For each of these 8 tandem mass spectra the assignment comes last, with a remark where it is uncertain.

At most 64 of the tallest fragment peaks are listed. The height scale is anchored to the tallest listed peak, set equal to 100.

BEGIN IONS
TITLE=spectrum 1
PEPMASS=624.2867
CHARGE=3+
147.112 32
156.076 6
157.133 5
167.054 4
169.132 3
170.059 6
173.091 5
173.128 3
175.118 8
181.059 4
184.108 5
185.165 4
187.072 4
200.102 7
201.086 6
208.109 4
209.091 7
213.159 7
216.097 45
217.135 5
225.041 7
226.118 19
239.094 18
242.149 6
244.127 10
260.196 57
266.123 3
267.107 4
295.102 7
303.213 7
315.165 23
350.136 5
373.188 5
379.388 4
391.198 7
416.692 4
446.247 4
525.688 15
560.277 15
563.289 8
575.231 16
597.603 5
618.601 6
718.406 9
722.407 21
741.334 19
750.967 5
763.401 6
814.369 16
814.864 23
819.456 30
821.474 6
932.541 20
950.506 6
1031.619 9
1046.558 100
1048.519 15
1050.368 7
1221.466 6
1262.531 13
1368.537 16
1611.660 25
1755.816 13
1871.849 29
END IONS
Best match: DKFNEC(cys)GHVLYADIK, 85%
Intensity explained: 36% | Neutral mass: 1869.838 Da
Interpreted peaks:
| m/z | ion |
|---|---|
| 147.112 | y1 |
| 226.118 | b2-H2O |
| 244.127 | b2 |
| 260.196 | y2 |
| 350.136 | internal YAD |
| 373.188 | b3-H2O |
| 391.198 | b3 |
| 525.688 | b8++ |
| 575.231 | b9++ |
| 618.601 | precursor-NH3+++ |
| 722.407 | y6 |
| 814.369 | y13++ |
| 814.864 | y13++ 13C |
| 821.474 | y7 |
| 1050.368 | b8 |
| 1262.531 | b10 |
| 1611.660 | b13 |
| 1755.816 | y14 |

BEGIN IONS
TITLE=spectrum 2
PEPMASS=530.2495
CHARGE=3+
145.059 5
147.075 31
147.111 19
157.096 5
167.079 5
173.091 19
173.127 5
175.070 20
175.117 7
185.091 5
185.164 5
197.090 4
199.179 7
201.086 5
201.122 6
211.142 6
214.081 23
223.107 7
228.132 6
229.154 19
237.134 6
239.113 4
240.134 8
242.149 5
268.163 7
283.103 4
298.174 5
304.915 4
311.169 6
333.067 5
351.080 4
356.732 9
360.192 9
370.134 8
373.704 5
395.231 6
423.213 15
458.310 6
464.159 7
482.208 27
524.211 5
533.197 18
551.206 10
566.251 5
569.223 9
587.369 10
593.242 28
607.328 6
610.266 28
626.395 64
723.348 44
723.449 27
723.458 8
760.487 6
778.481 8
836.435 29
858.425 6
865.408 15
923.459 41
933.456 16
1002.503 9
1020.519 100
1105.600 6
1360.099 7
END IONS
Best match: SSGSSYPSLLQC(cys)LK, 90%
Intensity explained: 55% | Neutral mass: 1587.727 Da
Interpreted peaks:
| m/z | ion |
|---|---|
| 145.059 | internal SG |
| 147.075 | a2 |
| 147.111 | y1 |
| 157.096 | internal PS-CO |
| 167.079 | internal PS-H2O |
| 173.127 | internal SL-CO |
| 175.070 | b2 |
| 185.091 | internal PS |
| 201.122 | internal SL |
| 214.081 | b3-H2O |
| 242.149 | internal LQ |
| 298.174 | internal PSL |
| 351.080 | internal QC(cys) |
| 464.159 | internal LQC(cys) |
| 482.208 | y3 |
| 551.206 | b6-H2O |
| 569.223 | b6 |
| 593.242 | y4-NH3 |
| 610.266 | y4 |
| 723.348 | y5 |
| 836.435 | y6 |
| 923.459 | y7 |
| 1002.503 | y8-H2O |
| 1020.519 | y8 |

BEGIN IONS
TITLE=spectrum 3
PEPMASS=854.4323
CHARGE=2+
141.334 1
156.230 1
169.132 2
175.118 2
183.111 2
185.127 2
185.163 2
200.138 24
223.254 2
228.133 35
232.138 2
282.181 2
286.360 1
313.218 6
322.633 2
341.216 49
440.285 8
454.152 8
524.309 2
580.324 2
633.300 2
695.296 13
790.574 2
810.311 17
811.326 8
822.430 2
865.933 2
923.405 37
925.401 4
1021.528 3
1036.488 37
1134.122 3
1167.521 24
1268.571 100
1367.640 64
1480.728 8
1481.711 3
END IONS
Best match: NLLVTMLIDQLC(cys)GR, 90%
Intensity explained: 90% | Neutral mass: 1706.850 Da
Interpreted peaks:
| m/z | ion |
|---|---|
| 175.118 | y1 |
| 200.138 | a2 |
| 228.133 | b2 |
| 232.138 | y2 |
| 313.218 | a3 |
| 341.216 | b3 |
| 440.285 | b4 |
| 454.152 | y3 |
| 524.309 | b5-NH3 |
| 695.296 | y5 |
| 810.311 | y6 |
| 923.405 | y7 |
| 1036.488 | y8 |
| 1167.521 | y9 |
| 1268.571 | y10 |
| 1367.640 | y11 |
| 1480.728 | y12 |

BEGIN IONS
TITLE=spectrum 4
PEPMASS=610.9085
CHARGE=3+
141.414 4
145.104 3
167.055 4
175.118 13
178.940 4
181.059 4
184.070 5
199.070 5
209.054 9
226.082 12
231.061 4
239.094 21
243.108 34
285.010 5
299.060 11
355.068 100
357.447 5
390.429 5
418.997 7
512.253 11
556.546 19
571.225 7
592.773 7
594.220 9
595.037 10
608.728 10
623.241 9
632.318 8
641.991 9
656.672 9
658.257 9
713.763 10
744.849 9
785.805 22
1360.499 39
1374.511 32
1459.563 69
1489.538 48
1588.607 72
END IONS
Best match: NQVDSETHC(gsh)HAER, 35%
Neutral mass: 1829.704 Da
Interpreted peaks:
| m/z | ion |
|---|---|
| 175.118 | y1 |
| 226.082 | b2-NH3 |
| 243.108 | b2 |
| 512.253 | y4 |
| 785.805 | y11-H2O++ |
| 1374.511 | y9 |
| 1489.538 | y10 |
| 1588.607 | y11 |

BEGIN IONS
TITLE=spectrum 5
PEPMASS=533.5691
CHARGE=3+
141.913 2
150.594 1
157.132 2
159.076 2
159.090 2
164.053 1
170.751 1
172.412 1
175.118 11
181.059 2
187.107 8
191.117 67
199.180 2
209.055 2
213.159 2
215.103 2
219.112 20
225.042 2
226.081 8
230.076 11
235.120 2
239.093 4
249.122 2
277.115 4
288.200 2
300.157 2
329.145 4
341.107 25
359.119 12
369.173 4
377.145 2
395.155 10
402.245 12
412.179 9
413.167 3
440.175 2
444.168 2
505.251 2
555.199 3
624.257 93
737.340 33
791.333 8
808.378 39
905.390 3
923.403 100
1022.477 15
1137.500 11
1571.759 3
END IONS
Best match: AFENDVDALC(cys)NLR, 90%
Intensity explained: 86% | Neutral mass: 1597.685 Da
Interpreted peaks:
| m/z | ion |
|---|---|
| 175.118 | y1 |
| 187.107 | internal DV-CO |
| 191.117 | a2 |
| 215.103 | internal DV |
| 219.112 | b2 |
| 230.076 | internal ND |
| 249.122 | internal FE-CO |
| 277.115 | internal FE |
| 288.200 | y2 |
| 300.157 | internal DAL |
| 329.145 | internal NDV |
| 341.107 | internal END-H2O |
| 359.119 | internal END |
| 369.173 | y5++ |
| 402.245 | y3 |
| 444.168 | internal NDVD |
| 624.257 | y4 |
| 737.340 | y5 |
| 808.378 | y6 |
| 905.390 | y7-H2O |
| 923.403 | y7 |
| 1022.477 | y8 |
| 1137.500 | y9 |

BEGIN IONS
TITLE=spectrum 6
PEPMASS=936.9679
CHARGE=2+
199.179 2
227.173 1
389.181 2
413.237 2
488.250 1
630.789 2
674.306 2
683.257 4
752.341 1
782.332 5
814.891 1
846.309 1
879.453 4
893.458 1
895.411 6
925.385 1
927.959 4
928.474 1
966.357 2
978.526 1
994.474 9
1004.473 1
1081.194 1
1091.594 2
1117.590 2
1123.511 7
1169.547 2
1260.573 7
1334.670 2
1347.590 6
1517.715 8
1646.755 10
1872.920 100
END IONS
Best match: LIEGLSHEVIVSAAC(cys)GR, 80%
Neutral mass: 1871.921 Da
Interpreted peaks:
| m/z | ion |
|---|---|
| 199.179 | a2 |
| 227.173 | b2 |
| 413.237 | b4 |
| 630.789 | y11++ |
| 674.306 | y12++ |
| 683.257 | y6 |
| 782.332 | y7 |
| 879.453 | b8 |
| 895.411 | y8 |
| 927.959 | precursor-H2O++ |
| 978.526 | b9 |
| 994.474 | y9 |
| 1091.594 | b10 |
| 1123.511 | y10 |
| 1260.573 | y11 |
| 1347.590 | y12 |
| 1517.715 | y14 |
| 1646.755 | y15 |
| 1872.920 | precursor |

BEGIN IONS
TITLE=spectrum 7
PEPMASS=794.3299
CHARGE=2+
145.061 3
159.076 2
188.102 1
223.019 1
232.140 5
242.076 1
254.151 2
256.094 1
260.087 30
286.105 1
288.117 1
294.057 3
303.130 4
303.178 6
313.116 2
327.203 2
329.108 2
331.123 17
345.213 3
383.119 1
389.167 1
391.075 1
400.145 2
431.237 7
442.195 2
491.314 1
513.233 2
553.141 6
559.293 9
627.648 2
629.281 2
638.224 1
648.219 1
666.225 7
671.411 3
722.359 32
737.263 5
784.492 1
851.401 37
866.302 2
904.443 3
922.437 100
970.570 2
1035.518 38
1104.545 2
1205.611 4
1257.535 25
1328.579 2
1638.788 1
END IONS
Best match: SGDAC(cys)IAEYQQAGR, 90%
Intensity explained: 88% | Neutral mass: 1586.645 Da
Interpreted peaks:
| m/z | ion |
|---|---|
| 145.061 | b2 |
| 232.140 | y2 |
| 242.076 | b3-H2O |
| 260.087 | b3 |
| 294.057 | internal AC(cys) |
| 303.130 | a4 |
| 303.178 | y3 |
| 313.116 | b4-H2O |
| 331.123 | b4 |
| 431.237 | y4 |
| 553.141 | b5 |
| 559.293 | y5 |
| 638.224 | a6 |
| 648.219 | b6-H2O |
| 666.225 | b6 |
| 722.359 | y6 |
| 737.263 | b7 |
| 851.401 | y7 |
| 866.302 | b8 |
| 922.437 | y8 |
| 1035.518 | y9 |
| 1257.535 | y10 |
| 1328.579 | y11 |

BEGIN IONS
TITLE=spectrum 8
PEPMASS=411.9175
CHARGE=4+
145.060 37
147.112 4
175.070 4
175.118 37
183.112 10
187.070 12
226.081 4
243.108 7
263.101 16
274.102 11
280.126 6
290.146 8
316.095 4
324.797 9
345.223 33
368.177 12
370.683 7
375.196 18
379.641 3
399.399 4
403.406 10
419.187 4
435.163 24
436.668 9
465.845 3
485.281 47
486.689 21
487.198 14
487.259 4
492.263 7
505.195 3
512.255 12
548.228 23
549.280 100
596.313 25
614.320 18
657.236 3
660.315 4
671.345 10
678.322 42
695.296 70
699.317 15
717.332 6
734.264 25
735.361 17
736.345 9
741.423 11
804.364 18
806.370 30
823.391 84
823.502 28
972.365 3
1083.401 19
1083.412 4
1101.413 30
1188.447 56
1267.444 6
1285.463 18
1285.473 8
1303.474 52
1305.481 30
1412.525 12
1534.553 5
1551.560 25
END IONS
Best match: NQVDSETHC(cys)HAER, 90%
Intensity explained: 26% | Neutral mass: 1643.641 Da
Interpreted peaks:
| m/z | ion |
|---|---|
| 175.118 | y1 |
| 226.081 | b2-NH3 |
| 243.108 | b2 |
| 324.797 | y7+++ |
| 375.196 | y3 |
| 435.163 | y10+++ |
| 486.689 | y7++ |
| 512.255 | y4 |
| 734.264 | y5 |
| 972.365 | y7 |
| 1083.412 | y8-H2O |
| 1101.413 | y8 |
| 1188.447 | y9 |
| 1285.473 | y10-H2O |
| 1303.474 | y10 |

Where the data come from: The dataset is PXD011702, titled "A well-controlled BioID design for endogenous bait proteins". Species of origin: Homo sapiens. Protein digestion was performed with trypsin. Run on Q Exactive. Multiply charged fragments may be listed at their singly charged m/z, since the data were charge-deconvoluted.